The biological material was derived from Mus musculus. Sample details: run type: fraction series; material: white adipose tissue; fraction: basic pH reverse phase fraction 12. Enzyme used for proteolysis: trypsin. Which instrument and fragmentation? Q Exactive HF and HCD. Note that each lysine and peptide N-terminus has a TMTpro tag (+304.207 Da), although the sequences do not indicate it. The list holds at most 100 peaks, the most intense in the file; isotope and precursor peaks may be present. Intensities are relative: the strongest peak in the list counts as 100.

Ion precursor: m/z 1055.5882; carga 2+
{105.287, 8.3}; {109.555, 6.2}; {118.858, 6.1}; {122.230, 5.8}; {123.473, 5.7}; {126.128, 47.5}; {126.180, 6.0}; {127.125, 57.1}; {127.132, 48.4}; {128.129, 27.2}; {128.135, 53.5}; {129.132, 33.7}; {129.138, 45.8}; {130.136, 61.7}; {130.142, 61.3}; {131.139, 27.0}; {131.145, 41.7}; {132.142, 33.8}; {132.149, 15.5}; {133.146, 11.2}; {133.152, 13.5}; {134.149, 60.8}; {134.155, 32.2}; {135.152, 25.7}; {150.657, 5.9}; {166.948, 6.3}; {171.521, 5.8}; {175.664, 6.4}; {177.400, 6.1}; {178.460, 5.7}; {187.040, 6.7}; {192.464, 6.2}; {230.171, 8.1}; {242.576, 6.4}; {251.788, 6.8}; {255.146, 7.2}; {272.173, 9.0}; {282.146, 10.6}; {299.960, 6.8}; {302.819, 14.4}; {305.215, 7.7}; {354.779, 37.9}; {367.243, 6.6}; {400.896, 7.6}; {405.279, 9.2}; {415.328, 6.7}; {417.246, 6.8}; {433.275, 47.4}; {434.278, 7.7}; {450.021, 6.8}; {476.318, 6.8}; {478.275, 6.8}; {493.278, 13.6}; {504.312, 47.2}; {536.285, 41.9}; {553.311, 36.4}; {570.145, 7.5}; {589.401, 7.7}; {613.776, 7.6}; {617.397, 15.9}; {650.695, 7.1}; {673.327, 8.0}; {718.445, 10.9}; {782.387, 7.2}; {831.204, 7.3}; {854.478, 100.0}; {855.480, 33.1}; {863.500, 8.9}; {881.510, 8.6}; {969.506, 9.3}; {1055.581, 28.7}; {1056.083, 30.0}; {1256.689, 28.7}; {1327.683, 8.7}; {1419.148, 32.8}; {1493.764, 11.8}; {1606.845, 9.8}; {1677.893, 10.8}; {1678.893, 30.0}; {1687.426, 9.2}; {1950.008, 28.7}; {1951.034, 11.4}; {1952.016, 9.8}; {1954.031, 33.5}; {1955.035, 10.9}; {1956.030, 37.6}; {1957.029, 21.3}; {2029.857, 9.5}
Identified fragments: 272.173 y2 +PR, 553.311 y5 +PPS, 854.478 y8 +ITS, 969.506 y9 +D, 1493.764 y13, 1606.845 y14 +L, 1677.893 y15 +A, 433.275 b1 +Q, 504.312 b2 +A, 617.397 b3 +L, 718.445 b4 +T, 881.510 b5 +Y, 1256.689 b8 +FLD, 255.146 y2-NH3, 536.285 y5-NH3, 863.500 b5-H2O, 405.279 a1, 476.318 a2, 589.401 a3, 1055.581 precursor++, 282.146 internal SPP, 305.215 cleaved tag, 126.128 reporter, 127.125 reporter, 127.132 reporter, 128.129 reporter, 128.135 reporter, 129.132 reporter, 129.138 reporter, 130.136 reporter, 130.142 reporter, 131.139 reporter, 131.145 reporter, 132.142 reporter, 132.149 reporter, 133.146 reporter, 133.152 reporter, 134.149 reporter, 134.155 reporter, 135.152 reporter, 434.278 b1 isotope, 855.480 y8 isotope, 1056.083 precursor++ isotope
Peptide matches:
  QALTYFLDITSPPSPR [high, 99%]
Calculated mass: 2109.1431 Da; Mass error: +8.9 ppm; Bonds covered: 9 of 15; Protein: Nitric oxide synthase 3 (Nos3, P70313); Protein positions: 856-871; Measured neutral mass: 2109.162 Da